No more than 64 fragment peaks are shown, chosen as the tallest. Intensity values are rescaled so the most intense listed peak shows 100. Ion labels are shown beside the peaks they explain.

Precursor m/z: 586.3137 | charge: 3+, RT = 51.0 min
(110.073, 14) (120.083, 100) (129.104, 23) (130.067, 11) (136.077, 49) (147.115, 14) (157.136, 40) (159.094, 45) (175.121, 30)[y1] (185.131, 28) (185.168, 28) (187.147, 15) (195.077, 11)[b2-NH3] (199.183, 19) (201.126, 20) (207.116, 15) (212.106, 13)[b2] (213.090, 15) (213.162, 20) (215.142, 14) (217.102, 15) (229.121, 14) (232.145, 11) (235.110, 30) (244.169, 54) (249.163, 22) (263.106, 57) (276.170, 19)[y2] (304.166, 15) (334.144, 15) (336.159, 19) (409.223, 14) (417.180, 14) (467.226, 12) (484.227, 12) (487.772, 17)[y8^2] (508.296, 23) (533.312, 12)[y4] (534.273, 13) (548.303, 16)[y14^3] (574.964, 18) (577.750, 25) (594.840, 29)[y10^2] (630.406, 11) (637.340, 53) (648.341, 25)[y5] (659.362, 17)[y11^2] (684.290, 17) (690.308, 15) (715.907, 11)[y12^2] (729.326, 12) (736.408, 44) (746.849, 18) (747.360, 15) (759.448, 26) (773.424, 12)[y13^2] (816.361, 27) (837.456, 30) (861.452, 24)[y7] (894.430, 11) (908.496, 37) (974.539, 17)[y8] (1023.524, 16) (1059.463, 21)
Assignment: NPDLETILNVDKETR
Chance of being right: 99%
Not ruled out: none
Mods: none; Mass error: +10.8 ppm; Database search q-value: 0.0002; Protein: 1-deoxy-D-xylulose 5-phosphate reductoisomerase (dxr, A0AAW9K0T2)

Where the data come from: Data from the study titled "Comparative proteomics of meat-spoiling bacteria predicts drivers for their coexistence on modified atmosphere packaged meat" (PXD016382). Sample details: material: bacterial cells; medium: meat simulation medium; time: exponential growth phase. Digestion: trypsin. These are HCD spectra acquired on Q Exactive HF-X.